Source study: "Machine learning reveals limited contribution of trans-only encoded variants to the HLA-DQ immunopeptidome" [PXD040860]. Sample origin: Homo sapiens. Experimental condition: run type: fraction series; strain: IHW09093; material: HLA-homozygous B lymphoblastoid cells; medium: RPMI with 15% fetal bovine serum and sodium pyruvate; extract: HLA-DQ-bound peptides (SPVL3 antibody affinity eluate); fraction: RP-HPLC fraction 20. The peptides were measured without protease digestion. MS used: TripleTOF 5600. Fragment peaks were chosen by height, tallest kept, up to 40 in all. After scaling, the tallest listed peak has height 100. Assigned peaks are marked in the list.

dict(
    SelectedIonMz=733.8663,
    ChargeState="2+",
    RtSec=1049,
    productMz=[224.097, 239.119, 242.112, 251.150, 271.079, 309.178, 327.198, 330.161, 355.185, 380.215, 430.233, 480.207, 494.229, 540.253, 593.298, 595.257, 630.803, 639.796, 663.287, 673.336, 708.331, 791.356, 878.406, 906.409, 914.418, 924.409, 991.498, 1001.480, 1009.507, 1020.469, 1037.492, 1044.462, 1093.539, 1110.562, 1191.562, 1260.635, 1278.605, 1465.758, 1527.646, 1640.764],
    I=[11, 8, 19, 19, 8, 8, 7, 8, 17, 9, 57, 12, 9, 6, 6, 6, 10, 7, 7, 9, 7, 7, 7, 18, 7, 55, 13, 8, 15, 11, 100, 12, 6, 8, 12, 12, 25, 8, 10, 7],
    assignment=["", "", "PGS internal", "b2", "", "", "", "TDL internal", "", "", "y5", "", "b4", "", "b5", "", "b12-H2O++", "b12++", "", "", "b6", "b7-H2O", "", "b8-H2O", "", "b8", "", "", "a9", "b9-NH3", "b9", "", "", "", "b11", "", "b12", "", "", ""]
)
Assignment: IHENVDTDLPGSLG
Reliability: 0.99
Alternatives: none in contention
Molecular formula: C62H99N17O24
Source protein: Jupiter microtubule associated homolog 1 (JPT1, Q9UK76)
Organism: Homo sapiens
Measured neutral mass: 1465.718 Da
Residues whose order the peaks leave open: I1-H2, E3-N4, T7-D8, P10-G11, L13-G14